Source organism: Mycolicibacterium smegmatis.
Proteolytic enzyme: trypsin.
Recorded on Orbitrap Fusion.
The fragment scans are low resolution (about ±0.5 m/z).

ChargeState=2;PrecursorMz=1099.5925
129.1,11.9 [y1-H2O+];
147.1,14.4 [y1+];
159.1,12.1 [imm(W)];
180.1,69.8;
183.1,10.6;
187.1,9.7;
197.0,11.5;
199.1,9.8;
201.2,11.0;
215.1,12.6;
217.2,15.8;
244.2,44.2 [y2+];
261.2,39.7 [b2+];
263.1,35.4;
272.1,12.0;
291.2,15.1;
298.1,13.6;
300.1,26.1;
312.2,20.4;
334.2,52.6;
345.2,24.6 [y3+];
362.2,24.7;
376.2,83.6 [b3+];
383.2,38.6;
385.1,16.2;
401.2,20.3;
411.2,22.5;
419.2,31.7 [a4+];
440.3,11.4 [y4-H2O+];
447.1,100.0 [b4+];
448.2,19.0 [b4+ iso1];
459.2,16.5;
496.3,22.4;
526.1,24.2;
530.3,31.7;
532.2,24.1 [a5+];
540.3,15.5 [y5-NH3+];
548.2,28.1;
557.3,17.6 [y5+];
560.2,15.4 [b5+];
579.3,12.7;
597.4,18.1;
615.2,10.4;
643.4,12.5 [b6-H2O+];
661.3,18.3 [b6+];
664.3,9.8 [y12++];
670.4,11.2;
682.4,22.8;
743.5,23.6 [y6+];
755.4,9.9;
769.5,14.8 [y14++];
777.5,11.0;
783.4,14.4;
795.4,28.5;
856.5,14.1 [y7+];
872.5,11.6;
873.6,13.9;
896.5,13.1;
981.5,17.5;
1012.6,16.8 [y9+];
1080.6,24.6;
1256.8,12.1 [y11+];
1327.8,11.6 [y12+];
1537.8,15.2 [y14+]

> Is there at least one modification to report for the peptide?
Yes. Present: oxidation on M2.

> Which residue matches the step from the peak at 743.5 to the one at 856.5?
A difference of 113.0 is observed; it matches leucine or isoleucine (L/I), residue mass 113.1.

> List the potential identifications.
LM[+15.9949]DAITPLAEDGVIWVLTPK
Reliability: 0.99
Not ruled out: none found

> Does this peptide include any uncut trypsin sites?
None were missed.